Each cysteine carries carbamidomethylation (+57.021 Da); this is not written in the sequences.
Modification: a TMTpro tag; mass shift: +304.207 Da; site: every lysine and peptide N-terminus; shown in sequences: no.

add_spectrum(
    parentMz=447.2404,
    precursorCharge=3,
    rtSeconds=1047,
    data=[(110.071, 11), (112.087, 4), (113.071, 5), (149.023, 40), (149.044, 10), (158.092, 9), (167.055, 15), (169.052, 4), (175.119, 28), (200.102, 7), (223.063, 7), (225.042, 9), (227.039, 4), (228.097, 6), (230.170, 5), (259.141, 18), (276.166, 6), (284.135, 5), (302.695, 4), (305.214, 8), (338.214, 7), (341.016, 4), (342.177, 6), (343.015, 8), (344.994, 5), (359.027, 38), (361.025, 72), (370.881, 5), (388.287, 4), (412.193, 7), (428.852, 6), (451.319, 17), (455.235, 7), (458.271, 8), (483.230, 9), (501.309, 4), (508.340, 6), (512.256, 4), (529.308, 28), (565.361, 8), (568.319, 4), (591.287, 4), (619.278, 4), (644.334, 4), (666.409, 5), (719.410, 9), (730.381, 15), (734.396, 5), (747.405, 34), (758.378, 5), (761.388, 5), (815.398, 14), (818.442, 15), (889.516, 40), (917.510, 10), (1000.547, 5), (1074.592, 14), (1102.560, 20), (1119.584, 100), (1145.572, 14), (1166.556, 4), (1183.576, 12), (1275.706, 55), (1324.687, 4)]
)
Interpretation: RGNDAVM[Oxidation]TR (confident)
Modifications: oxidation on M7; Formula: C47[13C]7H95N17[15N]2O18S; Monoisotopic mass: 1338.6999 Da; Mass error: -0.4 ppm; Explained intensity: 31%; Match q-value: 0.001; From protein: Iron-responsive element-binding protein 2 (Ireb2, Q811J3); Location: 788-796; Neutral mass: 1338.699 Da; Residues whose order the peaks leave open: R1-D4
Matched peaks:
175.119 y1 +R
276.166 y2 +T
747.405 b4
818.442 b5 +A
917.510 b6 +V
158.092 y1-NH3
259.141 y2-NH3
458.271 y4-CH4SO
529.308 y5-CH4SO
644.334 y6-CH4SO
758.378 y7-CH4SO
815.398 y8-CH4SO
501.309 b2-NH3
730.381 b4-NH3
1000.547 b7-CH4SO
719.410 a4
889.516 a6
112.087 immonium R-NH3
305.214 cleaved tag

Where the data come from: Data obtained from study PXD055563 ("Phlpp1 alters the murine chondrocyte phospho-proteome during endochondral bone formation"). This one is from Mus musculus. Sample details: material: chondrocytes; extract: total protein (unenriched); fraction: 03. Enzyme used for proteolysis: trypsin. MS/MS acquired on Orbitrap Fusion Lumos.